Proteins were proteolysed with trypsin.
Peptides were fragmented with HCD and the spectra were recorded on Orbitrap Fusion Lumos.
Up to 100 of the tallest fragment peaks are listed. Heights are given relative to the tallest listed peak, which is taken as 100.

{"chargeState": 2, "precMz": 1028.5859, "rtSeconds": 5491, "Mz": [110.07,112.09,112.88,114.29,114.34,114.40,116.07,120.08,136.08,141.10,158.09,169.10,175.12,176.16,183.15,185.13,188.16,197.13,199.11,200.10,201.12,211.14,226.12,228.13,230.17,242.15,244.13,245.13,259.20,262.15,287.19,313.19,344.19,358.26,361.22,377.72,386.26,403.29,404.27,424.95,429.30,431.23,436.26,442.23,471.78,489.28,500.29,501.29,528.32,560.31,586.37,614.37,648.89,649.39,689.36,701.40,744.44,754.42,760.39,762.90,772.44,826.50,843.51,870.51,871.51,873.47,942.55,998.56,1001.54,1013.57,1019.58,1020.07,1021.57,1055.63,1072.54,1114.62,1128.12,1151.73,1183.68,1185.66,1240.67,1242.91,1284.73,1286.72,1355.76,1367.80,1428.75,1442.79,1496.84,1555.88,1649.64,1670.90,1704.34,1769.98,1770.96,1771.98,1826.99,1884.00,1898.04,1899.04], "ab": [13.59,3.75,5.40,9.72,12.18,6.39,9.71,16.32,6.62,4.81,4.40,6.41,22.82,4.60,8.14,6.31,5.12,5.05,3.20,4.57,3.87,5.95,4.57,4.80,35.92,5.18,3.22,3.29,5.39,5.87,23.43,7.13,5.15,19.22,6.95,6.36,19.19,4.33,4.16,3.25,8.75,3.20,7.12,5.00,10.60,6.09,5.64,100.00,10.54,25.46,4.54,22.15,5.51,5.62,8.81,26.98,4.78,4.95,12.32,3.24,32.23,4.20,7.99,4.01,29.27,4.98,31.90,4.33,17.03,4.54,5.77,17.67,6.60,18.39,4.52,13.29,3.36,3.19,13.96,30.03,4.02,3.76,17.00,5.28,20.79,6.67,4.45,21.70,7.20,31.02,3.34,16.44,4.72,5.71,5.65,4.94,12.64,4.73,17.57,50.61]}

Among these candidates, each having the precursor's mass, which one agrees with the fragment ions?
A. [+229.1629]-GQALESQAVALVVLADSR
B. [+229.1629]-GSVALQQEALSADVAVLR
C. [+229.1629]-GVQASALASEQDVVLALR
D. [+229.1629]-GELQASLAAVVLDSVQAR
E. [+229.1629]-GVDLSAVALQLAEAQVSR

The peptide is [+229.1629]-GVDLSAVALQLAEAQVSR (E). Compare the matched b and y ions: 4 for A, 3 for B, 5 for C, 5 for D and 29 for E.

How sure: secure
Interpreted peaks: 112.09 = immonium R-NH3; 158.09 = y1-NH3; 175.12 = y1; 185.13 = internal-AL; 200.10 = internal-AQ; 201.12 = internal-LS; 228.13 = internal-QV; 230.17 = tag ion; 242.15 = internal-LQ; 245.13 = y2-NH3; 259.20 = a1; 262.15 = y2; 287.19 = b1; 313.19 = internal-ALQ; 344.19 = y3-NH3; 358.26 = a2; 361.22 = y3; 386.26 = b2; 442.23 = internal-QLAE; 489.28 = y4; 501.29 = b3; 560.31 = y5; 586.37 = a4; 614.37 = b4; 689.36 = y6; 701.40 = b5; 744.44 = a6; 754.42 = b6-H2O; 760.39 = y7; 772.44 = b6; 843.51 = a7; 871.51 = b7; 873.47 = y8; 942.55 = b8; 1001.54 = y9; 1019.58 = p-H2O++; 1020.07 = p-NH3++; 1055.63 = b9; 1114.62 = y10; 1183.68 = b10; 1185.66 = y11; 1284.73 = y12; 1355.76 = y13; 1367.80 = b12; 1442.79 = y14; 1496.84 = b13; 1555.88 = y15; 1670.90 = y16; 1769.98 = y17; 1770.96 = y17 M+1; 1771.98 = y17 M+2